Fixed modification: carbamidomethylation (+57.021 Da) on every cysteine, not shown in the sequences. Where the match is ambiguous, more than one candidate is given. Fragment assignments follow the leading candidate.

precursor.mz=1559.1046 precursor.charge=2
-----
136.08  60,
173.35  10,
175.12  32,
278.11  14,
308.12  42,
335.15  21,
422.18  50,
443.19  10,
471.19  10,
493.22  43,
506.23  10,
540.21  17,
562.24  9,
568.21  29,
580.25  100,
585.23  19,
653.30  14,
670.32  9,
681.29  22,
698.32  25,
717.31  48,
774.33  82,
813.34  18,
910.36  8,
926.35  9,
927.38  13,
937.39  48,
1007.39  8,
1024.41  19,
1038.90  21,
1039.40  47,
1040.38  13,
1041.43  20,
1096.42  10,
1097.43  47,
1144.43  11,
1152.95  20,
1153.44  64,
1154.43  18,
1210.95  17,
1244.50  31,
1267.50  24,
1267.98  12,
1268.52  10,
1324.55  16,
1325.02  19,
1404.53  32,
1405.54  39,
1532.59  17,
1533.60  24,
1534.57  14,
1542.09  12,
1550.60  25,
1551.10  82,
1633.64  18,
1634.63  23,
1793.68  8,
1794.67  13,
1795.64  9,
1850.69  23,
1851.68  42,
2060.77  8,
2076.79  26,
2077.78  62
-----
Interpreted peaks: 175.12 [y1 +R] | 335.15 [y2 +C] | 422.18 [y3 +S] | 493.22 [y4 +A] | 580.25 [y5 +S] | 717.31 [y6 +H] | 774.33 [y7 +G] | 937.39 [y8 +Y] | 1097.43 [y9 +C] | 1244.50 [y10 +F] | 1404.53 [y11 +C] | 1532.59 [y12 +Q] | 1633.64 [y13 +T] | 1793.68 [y14 +C] | 1850.69 [y15 +G] | 2076.79 [y17 +PE] | 1038.90 [y17++] | 1152.95 [y20++ +GGN] | 1405.54 [y24++] | 308.12 [b3 +SGY] | 471.19 [b4 +Y] | 585.23 [b5 +N] | 698.32 [b6 +L] | 813.34 [b7 +D] | 927.38 [b9 +GG] | 1041.43 [b10 +N] | 1324.55 [b13 +PEG] | 562.24 [y5-H2O] | 1144.43 [y20-NH3++] | 568.21 [b5-NH3] | 681.29 [b6-NH3] | 910.36 [b9-NH3] | 1024.41 [b10-NH3] | 443.19 [a4] | 670.32 [a6] | 1550.60 [prec-NH3++] | 278.11 [int YN] | 506.23 [int YNLD] | 136.08 [immonium Y] | 1039.40 [y17++ isotope] | 1533.60 [y12 isotope] | 1551.10 [prec-NH3++ isotope] | 1634.63 [y13 isotope] | 1794.67 [y14 isotope] | 1851.68 [y15 isotope] | 2077.78 [y17 isotope]
Sequences that fit:
1. SGYYNLDGGNPEGCTQCFCYGHSASCR, probability 99%
Modifications: only the fixed ones
Molecular formula: C127H181N39O46S4
Calculated mass: 3116.1906 Da
Precursor error: +1.3 ppm
Backbone bonds with an ion: 22 of 26
Taxon: Homo sapiens
Neutral mass: 3116.195 Da
Residues the ladder does not order: S1-Y3, P11-E12

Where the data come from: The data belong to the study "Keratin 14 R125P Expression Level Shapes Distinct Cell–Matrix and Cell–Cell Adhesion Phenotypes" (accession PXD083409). The biological material was derived from Homo sapiens. Sample details: material: integrin adhesion complexes from keratinocytes; time: 72 h culture; extract: DTBP-crosslinked integrin adhesion complex isolation, in-gel trypsin digestion. Digestion: trypsin. These spectra were measured on Q Exactive HF.